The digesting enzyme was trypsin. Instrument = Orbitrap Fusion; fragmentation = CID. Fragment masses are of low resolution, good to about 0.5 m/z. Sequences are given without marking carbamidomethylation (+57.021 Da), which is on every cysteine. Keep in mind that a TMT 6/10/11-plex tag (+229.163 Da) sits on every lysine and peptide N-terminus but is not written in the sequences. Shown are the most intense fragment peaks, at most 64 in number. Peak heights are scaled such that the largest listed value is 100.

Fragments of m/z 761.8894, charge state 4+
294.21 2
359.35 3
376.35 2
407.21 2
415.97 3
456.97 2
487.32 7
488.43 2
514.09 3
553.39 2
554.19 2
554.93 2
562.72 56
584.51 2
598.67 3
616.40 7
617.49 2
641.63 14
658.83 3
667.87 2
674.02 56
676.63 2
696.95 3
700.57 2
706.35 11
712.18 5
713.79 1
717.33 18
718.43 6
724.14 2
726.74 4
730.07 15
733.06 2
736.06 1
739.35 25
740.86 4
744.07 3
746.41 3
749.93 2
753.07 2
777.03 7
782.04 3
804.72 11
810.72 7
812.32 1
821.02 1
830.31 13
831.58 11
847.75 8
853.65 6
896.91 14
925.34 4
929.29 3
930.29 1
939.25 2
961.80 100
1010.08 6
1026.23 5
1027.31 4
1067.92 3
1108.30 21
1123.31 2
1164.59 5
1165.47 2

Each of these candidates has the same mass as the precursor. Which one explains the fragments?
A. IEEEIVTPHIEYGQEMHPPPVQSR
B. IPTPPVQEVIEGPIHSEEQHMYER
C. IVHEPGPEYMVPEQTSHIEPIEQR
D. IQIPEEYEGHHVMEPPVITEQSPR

The answer is IQIPEEYEGHHVMEPPVITEQSPR, option D. The b and y ions that match come to 2 for A, 4 for B, 5 for C and 32 for D.

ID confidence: near certain, 99%
Labelled peaks:
| m/z | ion |
|---|---|
| 961.80 | b14(2+) |
| 674.02 | b15(3+) |
| 562.72 | y10(2+) |
| 739.35 | b17(3+) |
| 1108.30 | b17(2+) |
| 717.33 | y6 |
| 641.63 | b14(3+) |
| 896.91 | b13(2+) |
| 830.31 | y7 |
| 831.58 | b12(2+) |
| 706.35 | b16(3+) |
| 616.40 | y5 |
| 487.32 | y4 |
| 1010.08 | b15(2+) |
| 718.43 | y6 iso1 |
| 1164.59 | b18(2+) |
| 782.04 | b11(2+) |
| 584.51 | b3 |
| 617.49 | y5 iso1 |
| 488.43 | y4 iso1 |